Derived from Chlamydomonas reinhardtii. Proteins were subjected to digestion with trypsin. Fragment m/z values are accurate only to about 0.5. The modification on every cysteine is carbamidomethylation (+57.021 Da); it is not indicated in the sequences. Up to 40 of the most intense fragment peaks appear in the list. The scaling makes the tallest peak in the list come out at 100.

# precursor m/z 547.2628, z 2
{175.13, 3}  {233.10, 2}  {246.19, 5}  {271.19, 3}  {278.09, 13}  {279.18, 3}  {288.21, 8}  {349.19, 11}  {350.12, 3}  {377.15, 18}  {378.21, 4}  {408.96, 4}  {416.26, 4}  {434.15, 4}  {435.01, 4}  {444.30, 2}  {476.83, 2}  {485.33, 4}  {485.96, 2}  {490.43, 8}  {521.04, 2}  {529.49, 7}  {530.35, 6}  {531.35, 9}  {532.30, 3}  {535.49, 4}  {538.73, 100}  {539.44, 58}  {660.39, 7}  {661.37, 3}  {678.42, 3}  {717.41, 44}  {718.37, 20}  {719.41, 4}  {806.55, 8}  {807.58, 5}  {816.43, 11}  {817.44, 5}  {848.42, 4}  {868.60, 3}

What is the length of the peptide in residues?
It contains 11 residues.

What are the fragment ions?
  175.13 y1 +R
  246.19 y2 +A
  531.35 y5 +DGI
  717.41 y7 +GE
  816.43 y8 +V
  490.43 y9++ +Y
  278.09 b3 +GGY
  377.15 b4 +V
  434.15 b5 +G
  678.42 b7 +ED
  848.42 b9 +GI
  349.19 a4
  538.73 prec-H2O++
  378.21 b4 isotope
  532.30 y5 isotope
  718.37 y7 isotope
  817.44 y8 isotope

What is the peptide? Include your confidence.
GGYVGEDGIAR (firm)

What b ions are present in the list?
b3, b4, b5, b7 and b9.

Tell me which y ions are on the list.
y1, y2, y5, y7, y8 and y9.

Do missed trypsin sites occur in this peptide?
Zero missed sites.

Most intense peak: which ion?
The ion prec-H2O++ accounts for m/z 538.73: the whole peptide after loss of water.